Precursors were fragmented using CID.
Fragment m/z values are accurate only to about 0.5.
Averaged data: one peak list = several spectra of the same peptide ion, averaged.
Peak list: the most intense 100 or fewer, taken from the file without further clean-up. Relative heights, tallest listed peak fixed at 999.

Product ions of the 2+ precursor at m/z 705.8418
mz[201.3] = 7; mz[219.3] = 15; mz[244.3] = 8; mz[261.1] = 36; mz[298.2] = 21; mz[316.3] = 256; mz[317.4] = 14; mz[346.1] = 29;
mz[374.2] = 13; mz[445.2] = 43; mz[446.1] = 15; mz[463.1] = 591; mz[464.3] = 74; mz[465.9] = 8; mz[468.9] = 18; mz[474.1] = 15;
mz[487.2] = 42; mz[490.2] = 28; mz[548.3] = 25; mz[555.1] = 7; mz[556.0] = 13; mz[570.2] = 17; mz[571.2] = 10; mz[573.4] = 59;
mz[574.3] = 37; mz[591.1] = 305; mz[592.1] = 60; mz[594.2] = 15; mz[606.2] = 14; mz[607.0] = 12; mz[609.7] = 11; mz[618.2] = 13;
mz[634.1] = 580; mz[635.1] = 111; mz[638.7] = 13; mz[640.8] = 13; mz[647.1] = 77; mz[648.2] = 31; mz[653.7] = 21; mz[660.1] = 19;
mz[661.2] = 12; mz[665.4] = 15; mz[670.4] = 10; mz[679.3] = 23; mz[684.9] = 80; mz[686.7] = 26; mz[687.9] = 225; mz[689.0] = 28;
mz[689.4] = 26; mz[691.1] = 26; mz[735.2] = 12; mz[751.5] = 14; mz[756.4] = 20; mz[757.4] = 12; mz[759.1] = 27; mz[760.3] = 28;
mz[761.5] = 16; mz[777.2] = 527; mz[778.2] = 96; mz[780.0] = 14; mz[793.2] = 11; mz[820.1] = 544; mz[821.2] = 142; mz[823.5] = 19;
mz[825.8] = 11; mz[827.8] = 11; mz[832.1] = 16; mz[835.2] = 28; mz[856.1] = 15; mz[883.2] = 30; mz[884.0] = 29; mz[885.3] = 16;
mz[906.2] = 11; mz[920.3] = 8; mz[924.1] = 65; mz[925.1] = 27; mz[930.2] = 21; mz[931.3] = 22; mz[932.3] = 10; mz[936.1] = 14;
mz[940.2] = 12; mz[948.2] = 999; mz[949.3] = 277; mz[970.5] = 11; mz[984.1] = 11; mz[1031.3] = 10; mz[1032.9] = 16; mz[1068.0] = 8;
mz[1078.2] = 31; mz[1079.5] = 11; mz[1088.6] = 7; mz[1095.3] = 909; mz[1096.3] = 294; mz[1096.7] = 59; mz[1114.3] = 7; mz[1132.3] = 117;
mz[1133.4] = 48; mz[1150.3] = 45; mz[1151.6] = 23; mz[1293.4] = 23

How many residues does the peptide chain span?
It contains 11 residues.

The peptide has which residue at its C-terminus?
Valine, written V.

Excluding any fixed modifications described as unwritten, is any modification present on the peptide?
Yes, namely oxidation on M2.

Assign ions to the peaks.
y4 = 463.1; y5 +Q = 591.1; y6 +W = 777.2; y9 +PEF = 1150.3; b5 = 634.1; b6 +W = 820.1; b7 +Q = 948.2; b8 +F = 1095.3; b10 +PT = 1293.4; y6-H2O = 759.1; y9-H2O = 1132.3; b7-H2O = 930.2; b7-NH3 = 931.3; b8-NH3 = 1078.2; y4 isotope = 464.3; y5 isotope = 592.1; b5 isotope = 635.1; y6 isotope = 778.2; b6 isotope = 821.2; b7-NH3 isotope = 932.3; b7 isotope = 949.3; b8 isotope = 1096.3

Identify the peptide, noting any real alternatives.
{"LM(ox)PEFWQFPTV": 0.99}